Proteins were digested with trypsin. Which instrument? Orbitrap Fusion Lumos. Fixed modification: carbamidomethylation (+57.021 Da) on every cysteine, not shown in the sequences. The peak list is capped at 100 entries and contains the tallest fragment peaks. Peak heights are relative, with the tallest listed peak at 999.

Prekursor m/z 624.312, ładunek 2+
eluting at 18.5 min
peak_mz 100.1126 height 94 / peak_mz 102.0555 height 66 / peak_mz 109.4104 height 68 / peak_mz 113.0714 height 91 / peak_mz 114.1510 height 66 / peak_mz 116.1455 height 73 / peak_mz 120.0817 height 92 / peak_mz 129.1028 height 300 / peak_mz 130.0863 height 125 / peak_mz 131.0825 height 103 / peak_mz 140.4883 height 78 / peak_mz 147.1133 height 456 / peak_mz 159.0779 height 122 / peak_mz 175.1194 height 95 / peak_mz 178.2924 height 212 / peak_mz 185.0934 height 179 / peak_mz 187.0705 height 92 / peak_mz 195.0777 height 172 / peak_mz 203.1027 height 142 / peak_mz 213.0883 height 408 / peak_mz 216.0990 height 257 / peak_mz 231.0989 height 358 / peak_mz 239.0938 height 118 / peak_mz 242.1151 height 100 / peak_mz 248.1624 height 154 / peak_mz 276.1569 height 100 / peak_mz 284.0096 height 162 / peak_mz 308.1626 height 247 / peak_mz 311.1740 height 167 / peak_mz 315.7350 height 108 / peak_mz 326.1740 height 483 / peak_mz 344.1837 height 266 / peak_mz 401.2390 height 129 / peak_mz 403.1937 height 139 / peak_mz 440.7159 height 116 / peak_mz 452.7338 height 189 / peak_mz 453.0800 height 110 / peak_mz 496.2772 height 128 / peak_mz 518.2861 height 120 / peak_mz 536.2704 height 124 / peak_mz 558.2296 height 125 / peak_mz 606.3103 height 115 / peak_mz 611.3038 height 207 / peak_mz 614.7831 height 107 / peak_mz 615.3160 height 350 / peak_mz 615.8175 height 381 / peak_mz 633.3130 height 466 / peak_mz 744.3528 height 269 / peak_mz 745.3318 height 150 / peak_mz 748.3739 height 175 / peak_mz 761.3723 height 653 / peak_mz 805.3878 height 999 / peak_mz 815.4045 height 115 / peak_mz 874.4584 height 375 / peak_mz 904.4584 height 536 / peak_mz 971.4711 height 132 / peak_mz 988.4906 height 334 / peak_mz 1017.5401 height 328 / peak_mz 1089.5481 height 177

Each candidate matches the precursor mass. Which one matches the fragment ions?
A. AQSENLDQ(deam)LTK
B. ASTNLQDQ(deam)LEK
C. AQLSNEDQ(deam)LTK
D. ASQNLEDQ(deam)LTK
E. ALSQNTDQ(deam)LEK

Choice B, ASTNLQDQ(deam)LEK. b and y ions matched to peaks: 2 for A, 10 for B, 2 for C, 4 for D and 5 for E.

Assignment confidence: very likely
Assignments:
ion	m/z
y6	761.3723
y5	633.3130
y1	147.1133
y7	874.4584
b6	615.3160
y8	988.4906
y1-H2O	129.1028
y6-NH3	744.3528
y9	1089.5481
y8-NH3	971.4711
y1-NH3	130.0863
y9-H2O^2	536.2704
b2	159.0779
y4	518.2861
a2	131.0825
y2	276.1569
b3-H2O	242.1151
imm. E	102.0555